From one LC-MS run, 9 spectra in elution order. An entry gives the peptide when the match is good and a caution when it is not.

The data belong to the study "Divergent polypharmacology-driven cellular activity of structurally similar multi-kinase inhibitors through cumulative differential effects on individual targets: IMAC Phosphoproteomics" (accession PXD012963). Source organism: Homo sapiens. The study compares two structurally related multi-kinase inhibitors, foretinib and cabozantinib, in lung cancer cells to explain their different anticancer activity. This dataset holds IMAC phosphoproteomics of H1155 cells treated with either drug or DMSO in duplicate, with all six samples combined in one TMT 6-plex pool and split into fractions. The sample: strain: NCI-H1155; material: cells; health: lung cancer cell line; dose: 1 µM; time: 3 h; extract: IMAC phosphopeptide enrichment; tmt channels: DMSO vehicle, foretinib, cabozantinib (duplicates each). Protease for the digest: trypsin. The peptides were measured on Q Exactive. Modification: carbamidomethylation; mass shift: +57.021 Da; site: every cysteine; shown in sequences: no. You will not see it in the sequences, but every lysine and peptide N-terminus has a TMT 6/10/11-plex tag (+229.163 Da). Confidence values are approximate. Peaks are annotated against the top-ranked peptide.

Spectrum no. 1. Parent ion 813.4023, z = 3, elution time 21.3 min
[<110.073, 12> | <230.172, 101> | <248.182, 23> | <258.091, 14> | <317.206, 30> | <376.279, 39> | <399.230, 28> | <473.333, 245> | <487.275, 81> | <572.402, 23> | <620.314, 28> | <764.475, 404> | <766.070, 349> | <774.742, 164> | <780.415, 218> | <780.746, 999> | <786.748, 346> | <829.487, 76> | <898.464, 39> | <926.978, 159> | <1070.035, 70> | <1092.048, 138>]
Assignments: y1 (376.279), y2 (473.333), y3 (572.402), y5 (829.487), y14^2+ (898.464), y15^2+ (926.978), b1 (317.206), b3-98 (487.275), b6-98^2+ (399.230), b10-98^2+ (620.314), precursor-98^3+ (780.415), tag ion (230.172), precursor-98^3+ iso1 (780.746)
Proposed peptide: STS[Phospho]GPRPGCQPSSPCVPK with an M+1 precursor
Certainty: favoured, 75%
Alternative assignments: ST[Phospho]SGPRPGCQPSSPCVPK with an M+1 precursor (outside chance, 20%)
The doubt is over which residue is modified.
Species: Homo sapiens

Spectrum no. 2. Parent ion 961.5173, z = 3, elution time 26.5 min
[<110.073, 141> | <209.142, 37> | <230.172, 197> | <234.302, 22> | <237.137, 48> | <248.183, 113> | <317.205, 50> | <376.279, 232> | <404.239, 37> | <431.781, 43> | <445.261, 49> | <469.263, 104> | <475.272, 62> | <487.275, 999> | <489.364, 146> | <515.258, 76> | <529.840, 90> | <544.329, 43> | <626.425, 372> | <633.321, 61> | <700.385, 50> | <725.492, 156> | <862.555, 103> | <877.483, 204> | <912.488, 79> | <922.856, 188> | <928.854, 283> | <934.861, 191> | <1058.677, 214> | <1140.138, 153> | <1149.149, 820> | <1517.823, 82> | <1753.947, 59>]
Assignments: y1 (376.279), y2 (489.364), y3 (626.425), y4 (725.492), y5 (862.555), y5^2+ (431.781), y7 (1058.677), y7^2+ (529.840), y13^2+ (877.483), y18^2+ (1149.149), b1 (317.205), b2 (404.239), b7^2+ (515.258), b9^2+ (633.321), y18-18^2+ (1140.138), b3-98 (487.275), internal HV-28 (209.142), internal HV (237.137), internal PPLH (445.261), internal PPLHV (544.329), imm. H (110.073), tag ion (230.172)
Proposed peptide: SST[Phospho]PPLHVHVDENTPVHVHIK with an M+1 precursor
Certainty: probable, 85%
Molecular formula: C120[13C]8H204N33[15N]2O38P
Calculated monoisotopic mass: 2880.5053 Da
Species: Homo sapiens

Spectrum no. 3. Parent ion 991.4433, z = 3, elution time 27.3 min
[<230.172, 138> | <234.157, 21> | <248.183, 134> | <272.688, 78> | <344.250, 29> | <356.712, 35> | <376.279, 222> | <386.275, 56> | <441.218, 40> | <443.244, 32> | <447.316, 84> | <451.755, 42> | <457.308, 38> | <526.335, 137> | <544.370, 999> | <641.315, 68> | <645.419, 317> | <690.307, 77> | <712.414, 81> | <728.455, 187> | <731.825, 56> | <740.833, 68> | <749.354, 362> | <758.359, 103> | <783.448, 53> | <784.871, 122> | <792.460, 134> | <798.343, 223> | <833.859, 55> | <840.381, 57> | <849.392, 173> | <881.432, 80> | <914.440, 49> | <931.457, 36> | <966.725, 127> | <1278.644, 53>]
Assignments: y1 (376.279), y2 (447.316), y3 (544.370), y3^2+ (272.688), y4 (645.419), y5 (792.460), b1 (386.275), b2 (457.308), b5 (881.432), b5^2+ (441.218), y5-64 (728.455), y6-18^2+ (451.755), b3-98 (526.335), b4-98 (712.414), b4-98^2+ (356.712), b5-98 (783.448), b10-98^2+ (690.307), b11-98^2+ (740.833), b12-98^2+ (798.343), b13-98^2+ (833.859), tag ion (230.172)
Proposed peptide: RAS[Phospho]WAS[Phospho]ENGETDAEGTQM[Oxidation]TPAK with an M+1 precursor
Certainty: favoured, 80%
Alternative assignments: RAS[Phospho]WASENGET[Phospho]DAEGTQM[Oxidation]TPAK with an M+1 precursor (outside chance, 5%)
The doubt is over which residue is modified.
Species: Homo sapiens

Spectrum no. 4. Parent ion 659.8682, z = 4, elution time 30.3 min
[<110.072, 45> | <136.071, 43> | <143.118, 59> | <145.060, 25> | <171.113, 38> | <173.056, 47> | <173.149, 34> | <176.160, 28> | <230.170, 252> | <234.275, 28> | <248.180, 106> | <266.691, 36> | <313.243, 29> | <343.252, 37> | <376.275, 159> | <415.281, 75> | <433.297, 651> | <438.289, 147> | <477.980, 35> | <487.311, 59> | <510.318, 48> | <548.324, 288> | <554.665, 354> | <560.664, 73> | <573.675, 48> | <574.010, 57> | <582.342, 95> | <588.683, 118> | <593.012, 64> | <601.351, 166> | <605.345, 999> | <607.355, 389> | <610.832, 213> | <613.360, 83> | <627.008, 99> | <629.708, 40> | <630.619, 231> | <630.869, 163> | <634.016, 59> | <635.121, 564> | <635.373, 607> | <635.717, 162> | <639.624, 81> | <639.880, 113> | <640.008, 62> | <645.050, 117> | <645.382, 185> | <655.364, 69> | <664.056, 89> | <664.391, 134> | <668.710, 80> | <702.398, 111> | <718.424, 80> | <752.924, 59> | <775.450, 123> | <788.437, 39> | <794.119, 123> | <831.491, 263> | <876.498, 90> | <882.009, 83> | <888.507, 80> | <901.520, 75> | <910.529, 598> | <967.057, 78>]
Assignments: y1 (376.275), y2 (433.297), y3 (548.324), y4 (605.345), y5 (718.424), y6 (775.450), y7 (876.498), b1 (343.252), b3^2+ (415.281), b11^3+ (640.008), b9-98^2+ (831.491), b10-98^2+ (882.009), b11-98^2+ (910.529), precursor-98^4+ (635.121), precursor-17^4+ (655.364), internal GL-28 (143.118), internal GD-28 (145.060), internal GL (171.113), internal GD (173.056), tag ion (230.170), precursor-98^4+ iso1 (635.373)
Proposed peptide: IKEKGS[Phospho]FSDTGLGDGK with an M+1 precursor
Certainty: uncertain, 50%
Alternative assignments: IKEKGSFS[Phospho]DTGLGDGK with an M+1 precursor (uncertain, 45%)
The doubt is over which residue is modified.
Species: Homo sapiens

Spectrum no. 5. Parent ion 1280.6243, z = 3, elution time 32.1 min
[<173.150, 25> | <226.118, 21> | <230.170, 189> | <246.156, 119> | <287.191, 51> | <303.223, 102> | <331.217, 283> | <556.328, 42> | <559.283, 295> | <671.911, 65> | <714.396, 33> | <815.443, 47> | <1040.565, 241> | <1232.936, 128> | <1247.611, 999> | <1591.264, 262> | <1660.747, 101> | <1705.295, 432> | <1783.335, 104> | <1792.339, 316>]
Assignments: y2 (246.156), y5 (559.283), b1 (331.217), b3 (556.328), b5 (714.396), b6 (815.443), b13 (1660.747), y8-98^2+ (671.911), y14-98^2+ (1040.565), a1 (303.223), tag ion (230.170)
Proposed peptide: TPQASTYSYETSDLCYTAEKKS[Phospho]PSEAR with an M+2 precursor
Certainty: probable, 85%
Molecular formula: C154[13C]12H261N37[15N]3O59PS
Calculated monoisotopic mass: 3836.8425 Da
Species: Homo sapiens

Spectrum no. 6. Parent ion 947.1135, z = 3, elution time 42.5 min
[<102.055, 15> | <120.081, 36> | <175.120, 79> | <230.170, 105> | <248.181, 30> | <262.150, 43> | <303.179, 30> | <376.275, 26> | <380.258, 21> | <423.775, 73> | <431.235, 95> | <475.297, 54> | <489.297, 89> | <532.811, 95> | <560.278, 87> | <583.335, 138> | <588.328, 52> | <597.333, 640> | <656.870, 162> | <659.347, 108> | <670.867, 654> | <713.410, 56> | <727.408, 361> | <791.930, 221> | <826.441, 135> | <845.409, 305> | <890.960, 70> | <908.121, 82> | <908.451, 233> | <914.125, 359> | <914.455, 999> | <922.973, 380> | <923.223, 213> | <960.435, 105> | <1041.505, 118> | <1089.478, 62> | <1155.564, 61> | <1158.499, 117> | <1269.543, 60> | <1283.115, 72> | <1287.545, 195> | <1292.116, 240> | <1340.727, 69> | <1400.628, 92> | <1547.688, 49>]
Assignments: y1 (175.120), y2 (303.179), y3 (431.235), y4 (560.278), y5 (659.347), y7 (845.409), y8 (960.435), y9 (1089.478), b3^2+ (380.258), b4^2+ (423.775), b5^2+ (489.297), b6^2+ (532.811), b7^2+ (597.333), b8 (1340.727), b8^2+ (670.867), b9^2+ (727.408), b10^2+ (791.930), y10-98 (1158.499), y11-98 (1287.545), y12-98 (1400.628), y13-98 (1547.688), b7-18^2+ (588.328), b11-98^2+ (826.441), b12-98^2+ (890.960), b15-98^2+ (1041.505), b17-98^2+ (1155.564), precursor-98^3+ (914.125), imm. E (102.055), imm. F (120.081), tag ion (230.170), precursor-98^3+ iso1 (914.455)
Proposed peptide: TKASMSEFLES[Phospho]EDGEVEQQR with an M+1 precursor
Certainty: secure, 99%
Molecular formula: C110[13C]8H191N28[15N]2O46PS
Calculated monoisotopic mass: 2837.3196 Da
Species: Homo sapiens

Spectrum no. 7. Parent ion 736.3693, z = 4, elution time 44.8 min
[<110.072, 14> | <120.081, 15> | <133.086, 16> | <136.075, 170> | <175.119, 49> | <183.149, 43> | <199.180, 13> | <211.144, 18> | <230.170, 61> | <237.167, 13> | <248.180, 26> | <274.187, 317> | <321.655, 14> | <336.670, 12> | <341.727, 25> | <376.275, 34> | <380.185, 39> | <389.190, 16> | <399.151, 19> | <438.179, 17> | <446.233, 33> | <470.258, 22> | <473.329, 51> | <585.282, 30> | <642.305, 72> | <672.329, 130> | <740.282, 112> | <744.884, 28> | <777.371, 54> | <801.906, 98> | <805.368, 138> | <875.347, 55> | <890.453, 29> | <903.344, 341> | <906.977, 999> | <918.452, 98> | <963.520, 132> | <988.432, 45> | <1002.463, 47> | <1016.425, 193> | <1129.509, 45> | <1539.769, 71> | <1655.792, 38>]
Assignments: y1 (175.119), y2 (274.187), y4 (446.233), y6 (672.329), y6^2+ (336.670), y9 (1002.463), y11^2+ (744.884), y12^2+ (801.906), y14^2+ (906.977), y15^2+ (963.520), b5 (740.282), b6 (903.344), b7 (1016.425), b8 (1129.509), b3-98 (470.258), b4-98 (585.282), b5-98 (642.305), b6-98 (805.368), b7-98 (918.452), a6 (875.347), a7 (988.432), internal IP-28 (183.149), internal IP (211.144), internal PEGD (399.151), imm. Y (136.075), tag ion (230.170)
Proposed peptide: GNS[Phospho]DGYIIPINKEGCIPEGDVR with an M+1 precursor
Certainty: secure, 99%
Molecular formula: C118[13C]8H204N31[15N]2O43PS
Calculated monoisotopic mass: 2940.4458 Da
Species: Homo sapiens

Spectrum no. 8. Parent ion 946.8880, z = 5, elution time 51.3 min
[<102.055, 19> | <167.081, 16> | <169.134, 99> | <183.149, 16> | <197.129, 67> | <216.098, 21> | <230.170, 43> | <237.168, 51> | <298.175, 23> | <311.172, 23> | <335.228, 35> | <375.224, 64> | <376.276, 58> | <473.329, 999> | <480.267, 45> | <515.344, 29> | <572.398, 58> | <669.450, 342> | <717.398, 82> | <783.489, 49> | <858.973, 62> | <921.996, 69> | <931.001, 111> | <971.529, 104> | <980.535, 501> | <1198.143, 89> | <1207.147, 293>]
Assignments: y1 (376.276), y2 (473.329), y2^2+ (237.168), y3 (572.398), y4 (669.450), y4^2+ (335.228), y5 (783.489), b3 (515.344), b5 (717.398), b12^2+ (858.973), b14^2+ (931.001), b15^2+ (980.535), b14-18^2+ (921.996), b15-18^2+ (971.529), b20-98^2+ (1207.147), internal VP-28 (169.134), internal VP (197.129), internal TN (216.098), internal PLS (298.175), internal NPV (311.172), imm. E (102.055), tag ion (230.170)
Proposed peptide: SVVSDLEADDVKGSVPLSSS[Phospho]PPATHFPDETEITNPVPK with an M+1 precursor
Certainty: uncertain, 55%
Alternative assignments: SVVSDLEADDVKGSVPLS[Phospho]SSPPATHFPDETEITNPVPK with an M+1 precursor (outside chance, 10%); SVVSDLEADDVKGSVPLSS[Phospho]SPPATHFPDETEITNPVPK with an M+1 precursor (outside chance, 10%); SVVSDLEADDVKGS[Phospho]VPLSSSPPATHFPDETEITNPVPK with an M+1 precursor (outside chance, 10%)
The doubt is over which residue is modified.
Species: Homo sapiens

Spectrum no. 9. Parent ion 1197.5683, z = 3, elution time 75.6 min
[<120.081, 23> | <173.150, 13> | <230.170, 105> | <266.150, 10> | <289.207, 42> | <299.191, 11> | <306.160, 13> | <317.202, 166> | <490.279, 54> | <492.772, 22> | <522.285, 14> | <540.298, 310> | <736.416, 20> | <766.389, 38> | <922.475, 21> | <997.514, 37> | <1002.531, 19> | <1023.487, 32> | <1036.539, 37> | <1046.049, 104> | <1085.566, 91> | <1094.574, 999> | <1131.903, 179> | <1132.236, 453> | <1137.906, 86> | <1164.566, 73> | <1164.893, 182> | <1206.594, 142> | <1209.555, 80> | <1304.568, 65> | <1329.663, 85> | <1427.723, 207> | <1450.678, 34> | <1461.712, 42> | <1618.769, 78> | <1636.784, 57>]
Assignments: y2 (306.160), y4 (490.279), y6 (766.389), y8 (1023.487), y10 (1209.555), y12 (1450.678), y13 (1636.784), y14^2+ (997.514), y15^2+ (1046.049), y16^2+ (1094.574), y18^2+ (1206.594), b1 (317.202), y13-18 (1618.769), y16-18^2+ (1085.566), y22-98^2+ (1329.663), y24-98^2+ (1427.723), b4-98 (540.298), b6-98 (736.416), b8-98 (922.475), b12-98 (1304.568), a1 (289.207), precursor-98^3+ (1164.566), imm. F (120.081), tag ion (230.170), precursor-98^3+ iso1 (1164.893)
Proposed peptide: SPGS[Phospho]PVGEGTGS[Phospho]PPKWQIGEQEFEALMR with an M+1 precursor
Certainty: probable, 90%
Molecular formula: C146[13C]8H241N37[15N]2O53P2S
Calculated monoisotopic mass: 3588.6767 Da
Species: Homo sapiens